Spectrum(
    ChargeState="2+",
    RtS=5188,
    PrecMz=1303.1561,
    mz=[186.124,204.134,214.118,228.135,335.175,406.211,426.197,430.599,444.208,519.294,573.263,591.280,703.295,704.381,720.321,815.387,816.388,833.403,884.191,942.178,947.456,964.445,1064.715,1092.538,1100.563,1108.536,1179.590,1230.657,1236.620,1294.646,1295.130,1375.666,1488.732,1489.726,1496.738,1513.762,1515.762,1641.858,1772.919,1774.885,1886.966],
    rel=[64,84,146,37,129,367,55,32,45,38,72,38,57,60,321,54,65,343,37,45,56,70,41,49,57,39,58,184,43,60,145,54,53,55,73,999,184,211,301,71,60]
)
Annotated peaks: 204.134: y2 +GK, 335.175: y3 +M, 406.211: y4 +A, 519.294: y5 +I, 704.381: y7 +AN, 947.456: y9 +NE, 1230.657: y12 +IGL, 1513.762: y15 +PAD, 1641.858: y16 +K, 214.118: b2 +NV, 444.208: b4 +ET, 591.280: b5 +F, 720.321: b6 +E, 833.403: b7 +I, 964.445: b8 +M, 1092.538: b9 +K, 1375.666: b12 +PAD, 1488.732: b13 +I, 1772.919: b16 +GLN, 1100.563: b20^2+, 1496.738: y15-NH3, 426.197: b4-H2O, 573.263: b5-H2O, 703.295: b6-NH3, 815.387: b7-H2O, 816.388: b7-NH3, 186.124: a2, 1294.646: parent-NH3^2+, 228.135: int. LN, 1489.726: b13 isotope
Rank 1: NVETFEIMKPADIGLNEANIAMGK
ID confidence: 99%
PTMs: none | Chemical formula: C113H185N29O37S2 | Calculated monoisotopic mass: 2604.2928 Da | Mass error: +1.9 ppm | Matched intensity: 85% | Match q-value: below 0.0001 | Observed mass: 2604.298 Da | Residues whose order the peaks leave open: N1-V2, E3-T4, P10-D12, G14-L15, A18-N19, G23-K24

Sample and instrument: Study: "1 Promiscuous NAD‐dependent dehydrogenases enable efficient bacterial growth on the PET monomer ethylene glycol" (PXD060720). The sample was sourced from Paracoccus denitrificans SD1. The study asks which enzymes let Paracoccus denitrificans grow on the PET monomer ethylene glycol. Label-free whole-cell proteomics compared cells grown on ethylene glycol with cells grown on glyoxylate, and also profiled laboratory-evolved strains grown on ethylene glycol. Recorded for this sample: material: cells. Enzyme used for proteolysis: trypsin. The instrument was Orbitrap Exploris 480, and the fragmentation method was HCD.